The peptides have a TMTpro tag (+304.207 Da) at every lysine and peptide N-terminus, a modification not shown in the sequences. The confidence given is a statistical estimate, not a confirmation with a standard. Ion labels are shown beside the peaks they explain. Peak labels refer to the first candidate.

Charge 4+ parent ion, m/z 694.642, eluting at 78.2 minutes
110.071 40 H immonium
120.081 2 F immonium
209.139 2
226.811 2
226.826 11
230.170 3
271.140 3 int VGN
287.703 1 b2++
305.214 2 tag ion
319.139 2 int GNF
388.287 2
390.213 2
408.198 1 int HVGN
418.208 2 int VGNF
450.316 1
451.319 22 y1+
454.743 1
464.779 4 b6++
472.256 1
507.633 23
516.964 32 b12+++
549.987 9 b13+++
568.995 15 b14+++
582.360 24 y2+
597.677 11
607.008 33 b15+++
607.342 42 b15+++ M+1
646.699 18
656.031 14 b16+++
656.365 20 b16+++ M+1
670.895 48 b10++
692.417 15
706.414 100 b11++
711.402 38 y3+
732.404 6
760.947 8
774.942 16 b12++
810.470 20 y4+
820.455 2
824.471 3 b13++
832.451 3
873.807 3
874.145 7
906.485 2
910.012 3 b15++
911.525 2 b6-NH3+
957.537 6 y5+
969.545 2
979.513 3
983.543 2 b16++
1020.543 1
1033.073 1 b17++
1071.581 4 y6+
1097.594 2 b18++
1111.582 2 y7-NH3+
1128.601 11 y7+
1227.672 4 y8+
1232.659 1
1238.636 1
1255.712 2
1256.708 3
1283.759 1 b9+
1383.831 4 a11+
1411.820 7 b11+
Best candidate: LRPGAELLEGAHVGNFVEMK
Probability correct: 99%
Chemical formula: C112[13C]14H205N29[15N]4O34S
Monoisotopic mass: 2774.5399 Da
Explained intensity: 80%
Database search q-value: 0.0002
Order not fixed by the main ion series: L1-R2, P3-E6, L7-E9

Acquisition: The protease used was trypsin. Source instrument: Orbitrap Fusion Lumos.